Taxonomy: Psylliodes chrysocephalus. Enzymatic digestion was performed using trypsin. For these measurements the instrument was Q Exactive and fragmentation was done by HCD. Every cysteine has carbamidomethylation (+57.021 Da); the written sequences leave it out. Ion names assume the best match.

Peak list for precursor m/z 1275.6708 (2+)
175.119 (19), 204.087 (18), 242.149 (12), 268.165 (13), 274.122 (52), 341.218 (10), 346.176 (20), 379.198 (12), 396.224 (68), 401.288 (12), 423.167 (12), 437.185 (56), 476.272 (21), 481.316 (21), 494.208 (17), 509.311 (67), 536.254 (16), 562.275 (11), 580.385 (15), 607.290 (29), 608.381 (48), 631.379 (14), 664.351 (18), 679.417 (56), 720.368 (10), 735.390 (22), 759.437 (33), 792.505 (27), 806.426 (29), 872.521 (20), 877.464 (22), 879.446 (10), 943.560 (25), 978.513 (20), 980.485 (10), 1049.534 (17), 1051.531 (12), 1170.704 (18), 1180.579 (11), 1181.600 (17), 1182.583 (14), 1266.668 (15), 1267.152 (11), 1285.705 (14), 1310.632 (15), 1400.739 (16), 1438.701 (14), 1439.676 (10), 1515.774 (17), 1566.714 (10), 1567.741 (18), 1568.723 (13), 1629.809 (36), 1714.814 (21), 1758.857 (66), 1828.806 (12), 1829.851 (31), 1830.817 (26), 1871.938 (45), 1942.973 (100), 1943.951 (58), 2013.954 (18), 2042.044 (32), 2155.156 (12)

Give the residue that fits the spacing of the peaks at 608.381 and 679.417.
They sit 71.036 apart, and that matches alanine (A) (residue mass 71.037).

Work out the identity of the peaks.
175.119 = y1 +R, 401.288 = y3 +LI, 631.379 = y5 +TE, 759.437 = y6 +Q, 872.521 = y7 +I, 943.560 = y8 +A, 1285.705 = y11 +DNL, 1400.739 = y12 +D, 1515.774 = y13 +D, 1629.809 = y14 +N, 1758.857 = y15 +E, 1871.938 = y16 +I, 1942.973 = y17 +A, 2042.044 = y18 +V, 268.165 = b3 +PGL, 396.224 = b4 +Q, 509.311 = b5 +L, 608.381 = b6 +V, 679.417 = b7 +A, 792.505 = b8 +I, 379.198 = b4-NH3, 481.316 = a5, 580.385 = a6, 1266.668 = prec-H2O++, 1267.152 = prec-NH3++, 242.149 = internal LQ, 341.218 = internal QLV

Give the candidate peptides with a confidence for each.
PGLQLVAIENDDDNLAIQTELIR
Probability: 0.99